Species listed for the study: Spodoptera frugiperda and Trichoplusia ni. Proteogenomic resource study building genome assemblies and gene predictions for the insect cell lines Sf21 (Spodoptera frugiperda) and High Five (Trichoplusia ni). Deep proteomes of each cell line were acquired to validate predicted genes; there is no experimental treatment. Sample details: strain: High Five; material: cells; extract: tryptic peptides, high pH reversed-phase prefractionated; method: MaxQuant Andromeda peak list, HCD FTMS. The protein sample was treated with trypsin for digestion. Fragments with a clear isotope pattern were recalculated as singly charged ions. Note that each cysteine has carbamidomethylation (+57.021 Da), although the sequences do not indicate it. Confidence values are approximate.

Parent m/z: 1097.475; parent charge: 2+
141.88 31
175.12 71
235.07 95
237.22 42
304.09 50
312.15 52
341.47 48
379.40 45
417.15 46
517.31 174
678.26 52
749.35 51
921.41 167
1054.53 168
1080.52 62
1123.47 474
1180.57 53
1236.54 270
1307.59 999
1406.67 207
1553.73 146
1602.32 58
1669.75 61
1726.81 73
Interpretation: M(+15.99)SSFGDFVALSDECDAVTAR
Confidence in the match: fairly confident, 90%
Mods: oxidation on M1
Formula: C91H140N24O35S2
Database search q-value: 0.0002
Observed mass: 2192.935 Da
Fragment annotation:
141.88 31 unknown
175.12 71 y1
235.07 95 b2
237.22 42 unknown
304.09 50 b3-18
312.15 52 unknown
341.47 48 unknown
379.40 45 unknown
417.15 46 unknown
517.31 174 y5
678.26 52 unknown
749.35 51 unknown
921.41 167 y8
1054.53 168 unknown
1080.52 62 unknown
1123.47 474 y10
1180.57 53 unknown
1236.54 270 y11
1307.59 999 y12
1406.67 207 y13
1553.73 146 y14
1602.32 58 unknown
1669.75 61 unknown
1726.81 73 unknown